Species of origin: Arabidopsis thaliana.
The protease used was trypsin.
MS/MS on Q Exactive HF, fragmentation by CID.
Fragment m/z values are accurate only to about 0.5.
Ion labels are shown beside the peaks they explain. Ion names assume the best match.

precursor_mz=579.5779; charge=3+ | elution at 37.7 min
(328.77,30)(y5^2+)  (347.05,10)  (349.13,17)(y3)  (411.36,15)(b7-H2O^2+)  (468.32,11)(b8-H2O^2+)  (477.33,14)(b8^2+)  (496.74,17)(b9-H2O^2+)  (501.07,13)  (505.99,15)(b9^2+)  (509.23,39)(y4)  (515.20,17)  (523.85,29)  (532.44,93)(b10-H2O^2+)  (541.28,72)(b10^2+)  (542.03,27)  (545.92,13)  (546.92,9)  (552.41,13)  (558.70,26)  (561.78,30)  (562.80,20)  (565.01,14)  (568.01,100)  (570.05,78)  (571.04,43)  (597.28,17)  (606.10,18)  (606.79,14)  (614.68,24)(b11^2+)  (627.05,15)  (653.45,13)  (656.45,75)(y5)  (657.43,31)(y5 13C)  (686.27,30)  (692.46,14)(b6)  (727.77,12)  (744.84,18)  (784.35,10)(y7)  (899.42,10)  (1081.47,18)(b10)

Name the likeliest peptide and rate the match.
SRAM[+15.9949]TEM[+15.9949]NGAFC[+57.0215]SSR
Posterior probability: 0.99

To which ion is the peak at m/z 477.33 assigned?
The signal at m/z 477.33 corresponds to b8^2+, namely the first 8 residues (SRAMTEMN), charge 2+.

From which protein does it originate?
Polyadenylate-binding protein RBP47A (RBP47A, F4I3B3), residues 269 to 283; it is shared, with other genes numbering 3.

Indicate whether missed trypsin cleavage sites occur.
Cleavage was missed after R2, for a total of 1.